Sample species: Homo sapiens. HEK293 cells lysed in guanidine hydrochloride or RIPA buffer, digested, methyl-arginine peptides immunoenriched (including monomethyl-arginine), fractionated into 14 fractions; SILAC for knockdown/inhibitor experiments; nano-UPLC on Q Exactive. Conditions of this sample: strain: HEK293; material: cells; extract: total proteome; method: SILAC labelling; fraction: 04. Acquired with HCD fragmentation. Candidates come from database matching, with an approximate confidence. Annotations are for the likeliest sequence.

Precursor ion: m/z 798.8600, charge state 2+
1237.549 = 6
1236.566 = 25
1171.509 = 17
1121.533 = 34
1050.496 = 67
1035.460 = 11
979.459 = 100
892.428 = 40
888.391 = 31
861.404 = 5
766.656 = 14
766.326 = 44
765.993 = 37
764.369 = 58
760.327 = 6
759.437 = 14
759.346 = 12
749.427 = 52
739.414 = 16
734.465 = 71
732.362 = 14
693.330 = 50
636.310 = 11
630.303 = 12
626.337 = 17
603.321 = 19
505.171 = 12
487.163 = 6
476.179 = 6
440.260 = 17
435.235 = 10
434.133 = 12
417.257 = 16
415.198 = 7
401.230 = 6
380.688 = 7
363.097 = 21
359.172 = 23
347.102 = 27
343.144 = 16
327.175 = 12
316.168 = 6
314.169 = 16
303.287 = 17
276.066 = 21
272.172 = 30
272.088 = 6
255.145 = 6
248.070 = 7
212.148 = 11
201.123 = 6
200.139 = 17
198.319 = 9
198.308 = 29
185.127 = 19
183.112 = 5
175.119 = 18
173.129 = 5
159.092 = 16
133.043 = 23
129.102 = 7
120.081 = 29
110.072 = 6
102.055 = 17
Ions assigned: imm C(cam) (133.04), a2 (173.13), y1 (175.12), b2-H2O (183.11), b2 (201.12), y2-NH3 (255.15), y2 (272.17), b3-H2O (343.14), int(C[Carbamidomethyl]DA) (347.10), int(SC[Carbamidomethyl]D) (363.10), int(SC[Carbamidomethyl]DA) (434.13), y3 (435.24), b4 (476.18), y5 (636.31), y6 (693.33), y7 (764.37), y8 (892.43), y9 (979.46), y10 (1050.50), y11 (1121.53), y12 (1236.57)
Rank 1: LSC[Carbamidomethyl]DAASQAGSNYPR
Confidence in the match: 0.99
Calculated monoisotopic mass: 1595.6998 Da | Explained intensity: 44% | Protein match: Iron-sulfur cluster co-chaperone protein HscB (HSCB, Q8IWL3) | Location: 26-40 | Measured neutral mass: 1595.705 Da